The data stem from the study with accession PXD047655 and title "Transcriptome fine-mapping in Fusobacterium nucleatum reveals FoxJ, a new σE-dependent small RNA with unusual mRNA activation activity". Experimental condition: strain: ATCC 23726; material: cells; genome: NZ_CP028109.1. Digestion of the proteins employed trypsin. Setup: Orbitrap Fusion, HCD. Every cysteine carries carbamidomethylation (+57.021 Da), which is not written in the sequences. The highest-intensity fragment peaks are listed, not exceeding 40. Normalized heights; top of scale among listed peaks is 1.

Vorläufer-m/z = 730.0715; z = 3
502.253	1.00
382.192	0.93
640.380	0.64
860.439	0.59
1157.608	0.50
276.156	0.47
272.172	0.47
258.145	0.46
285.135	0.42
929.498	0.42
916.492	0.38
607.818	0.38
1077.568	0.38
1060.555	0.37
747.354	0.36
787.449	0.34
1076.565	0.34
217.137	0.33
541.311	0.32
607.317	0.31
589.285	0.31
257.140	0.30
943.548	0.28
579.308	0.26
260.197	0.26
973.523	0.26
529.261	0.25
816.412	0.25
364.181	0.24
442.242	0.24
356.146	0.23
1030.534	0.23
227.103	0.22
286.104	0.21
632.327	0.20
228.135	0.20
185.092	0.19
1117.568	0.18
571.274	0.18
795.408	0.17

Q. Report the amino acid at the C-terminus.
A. K, that is, lysine.

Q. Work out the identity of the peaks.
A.
- 260.197: y2
- 442.242: b4
- 541.311: b5
- 640.380: b6
- 787.449: b7
- 916.492: b8
- 943.548: y8
- 1030.534: b9
- 1117.568: b10

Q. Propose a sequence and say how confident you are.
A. LRGDVVFENSKIDDQVLLK (firm)
Likely also present: MIHFINLSPEEK (2+), giving y2 276.156, b3 382.192, y4 502.253, b4 529.261, y5 589.285, y7 816.412, y8 929.498, y9 1076.565